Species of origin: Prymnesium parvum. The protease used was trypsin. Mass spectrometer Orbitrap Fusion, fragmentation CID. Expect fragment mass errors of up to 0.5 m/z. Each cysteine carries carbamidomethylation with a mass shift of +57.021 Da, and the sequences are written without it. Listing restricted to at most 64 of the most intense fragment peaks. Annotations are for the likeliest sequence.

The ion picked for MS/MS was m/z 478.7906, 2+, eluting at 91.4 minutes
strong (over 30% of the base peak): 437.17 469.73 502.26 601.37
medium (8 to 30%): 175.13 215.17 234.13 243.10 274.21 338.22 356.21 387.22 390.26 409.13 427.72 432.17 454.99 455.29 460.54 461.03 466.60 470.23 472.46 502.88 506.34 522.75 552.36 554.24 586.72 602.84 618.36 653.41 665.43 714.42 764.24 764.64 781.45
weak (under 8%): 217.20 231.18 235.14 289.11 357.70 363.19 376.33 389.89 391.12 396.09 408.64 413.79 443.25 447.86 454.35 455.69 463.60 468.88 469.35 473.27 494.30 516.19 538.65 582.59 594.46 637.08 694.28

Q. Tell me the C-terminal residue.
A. Residue: arginine (R).

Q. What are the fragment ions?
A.
- y1, 175.13
- y2, 274.21
- y3, 387.22
- y4, 502.26
- y5, 601.37
- y6, 714.42
- y6(2+), 357.70
- b2, 243.10
- b3, 356.21
- b4, 455.29
- b3-H2O, 338.22
- b4-H2O, 437.17
- b5-H2O, 552.36
- b6-H2O, 665.43
- a2, 215.17
- prec-H2O(2+), 469.73

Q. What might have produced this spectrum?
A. ELLVDLVR (very high, 99%)